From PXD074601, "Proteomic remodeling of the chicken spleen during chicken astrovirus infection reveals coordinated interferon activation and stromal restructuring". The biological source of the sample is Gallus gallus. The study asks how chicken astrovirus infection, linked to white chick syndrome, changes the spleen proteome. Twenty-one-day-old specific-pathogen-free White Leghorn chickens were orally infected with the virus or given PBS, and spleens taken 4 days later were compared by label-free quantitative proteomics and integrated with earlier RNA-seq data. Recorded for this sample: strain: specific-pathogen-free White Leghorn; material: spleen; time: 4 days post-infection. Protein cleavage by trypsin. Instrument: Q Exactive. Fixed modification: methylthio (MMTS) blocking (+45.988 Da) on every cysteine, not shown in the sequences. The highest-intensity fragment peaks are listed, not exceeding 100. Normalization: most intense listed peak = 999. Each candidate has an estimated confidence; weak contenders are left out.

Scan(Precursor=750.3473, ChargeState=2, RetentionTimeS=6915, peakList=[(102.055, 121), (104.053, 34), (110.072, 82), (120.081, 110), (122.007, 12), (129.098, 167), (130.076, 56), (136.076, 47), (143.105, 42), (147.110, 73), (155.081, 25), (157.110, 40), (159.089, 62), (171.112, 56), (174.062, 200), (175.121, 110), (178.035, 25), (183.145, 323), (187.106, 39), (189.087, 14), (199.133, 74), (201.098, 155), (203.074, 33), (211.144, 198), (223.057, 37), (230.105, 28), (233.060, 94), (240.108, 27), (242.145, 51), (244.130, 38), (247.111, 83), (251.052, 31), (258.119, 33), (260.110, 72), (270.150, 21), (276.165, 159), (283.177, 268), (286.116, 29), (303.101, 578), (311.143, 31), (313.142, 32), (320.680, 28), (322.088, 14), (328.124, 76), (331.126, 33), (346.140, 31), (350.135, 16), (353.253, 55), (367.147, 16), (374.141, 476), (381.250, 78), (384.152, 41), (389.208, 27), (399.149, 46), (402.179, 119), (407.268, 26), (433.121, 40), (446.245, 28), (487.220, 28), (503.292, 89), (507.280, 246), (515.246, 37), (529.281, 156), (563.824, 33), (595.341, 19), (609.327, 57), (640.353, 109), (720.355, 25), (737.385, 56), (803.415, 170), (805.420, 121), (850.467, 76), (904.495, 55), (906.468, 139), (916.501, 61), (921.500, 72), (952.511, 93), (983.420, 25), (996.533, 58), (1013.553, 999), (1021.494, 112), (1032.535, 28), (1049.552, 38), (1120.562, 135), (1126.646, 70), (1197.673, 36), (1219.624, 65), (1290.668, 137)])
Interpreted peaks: Imm-E (102.06), Imm-F (120.08), a_1 (122.01), y_1 (147.11), a_2 (223.06), b_2 (251.05), b_3 (322.09), y_3 (407.27), b_4-H2O (433.12), y_5 (609.33), y_6-NH3 (720.36), y_6 (737.39), y_7 (850.47), y_8-NH3 (904.50), y_8 (921.50), y_9-NH3 (1032.54), y_9 (1049.55)
Rank 1: CTAEQALQSDFLK (probable, 90%)
Chemical formula: C63H102N16O22S2 | Monoisotopic mass: 1498.6796 Da | Mass error: +0.3 ppm | Backbone bonds with an ion: 9 of 12 | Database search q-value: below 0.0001 | Organism: Gallus gallus